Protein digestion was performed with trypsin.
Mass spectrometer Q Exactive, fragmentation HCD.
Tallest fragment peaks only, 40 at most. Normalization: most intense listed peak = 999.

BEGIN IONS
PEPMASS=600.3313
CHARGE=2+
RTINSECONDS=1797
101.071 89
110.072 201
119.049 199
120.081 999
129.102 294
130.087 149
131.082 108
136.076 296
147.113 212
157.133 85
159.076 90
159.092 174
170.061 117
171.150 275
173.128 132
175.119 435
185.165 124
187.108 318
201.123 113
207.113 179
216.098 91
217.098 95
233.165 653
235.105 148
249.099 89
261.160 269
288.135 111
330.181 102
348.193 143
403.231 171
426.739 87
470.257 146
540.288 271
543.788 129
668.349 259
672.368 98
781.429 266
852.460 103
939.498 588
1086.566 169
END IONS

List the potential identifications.
1. IFSALQHLDR (confidence 0.99)

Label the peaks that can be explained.
immonium F 120.081; a_2 233.165; y_8 939.498; y_1 175.119; y_4 540.288; b_2 261.160; y_6 781.429; y_5 668.349; immonium H 110.072; internal FS-CO 207.113; y_3 403.231; y_9 1086.566; internal FS 235.105; y_8(2+) 470.257; b_3 348.193; y_9(2+) 543.788; internal SA-CO 131.082; y_7 852.460; b_3-H2O 330.181; internal FS-H2O 217.098; internal SA 159.076; immonium Q 101.071; y_7(2+) 426.739